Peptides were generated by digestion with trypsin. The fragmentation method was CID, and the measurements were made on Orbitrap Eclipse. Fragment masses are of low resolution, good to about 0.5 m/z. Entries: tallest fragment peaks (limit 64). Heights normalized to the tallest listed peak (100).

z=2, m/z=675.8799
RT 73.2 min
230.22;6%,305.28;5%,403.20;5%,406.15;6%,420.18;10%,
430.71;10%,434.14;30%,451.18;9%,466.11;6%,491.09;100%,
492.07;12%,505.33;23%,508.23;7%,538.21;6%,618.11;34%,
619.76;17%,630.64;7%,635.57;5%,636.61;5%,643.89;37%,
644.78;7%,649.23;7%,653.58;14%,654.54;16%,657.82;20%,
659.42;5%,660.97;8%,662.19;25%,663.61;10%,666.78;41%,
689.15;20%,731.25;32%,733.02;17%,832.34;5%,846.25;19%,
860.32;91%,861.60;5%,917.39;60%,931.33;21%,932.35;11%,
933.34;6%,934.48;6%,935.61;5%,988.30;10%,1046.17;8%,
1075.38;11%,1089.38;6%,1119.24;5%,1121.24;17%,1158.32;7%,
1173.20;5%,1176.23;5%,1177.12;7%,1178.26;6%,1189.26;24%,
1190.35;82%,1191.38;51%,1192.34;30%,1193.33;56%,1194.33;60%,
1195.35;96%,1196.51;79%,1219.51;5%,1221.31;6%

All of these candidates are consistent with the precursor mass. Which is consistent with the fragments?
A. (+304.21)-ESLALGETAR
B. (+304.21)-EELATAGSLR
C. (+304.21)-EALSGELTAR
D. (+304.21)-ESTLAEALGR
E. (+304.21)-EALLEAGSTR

Choice E, (+304.21)-EALLEAGSTR. Match counts for b and y ions: 3 for A, 3 for B, 7 for C, 5 for D and 14 for E.

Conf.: 99%
Annotation:
a1 406.15
y4 420.18
b1 434.14
y5 491.09
y5 isotope 492.07
b2 505.33
b3 618.11
p-H2O++ 666.78
b4 731.25
y7 733.02
a5 832.34
y8 846.25
b5 860.32
y9 917.39
b6 931.33
b6 isotope 932.35
b7 988.30
b8 1075.38
b9-H2O 1158.32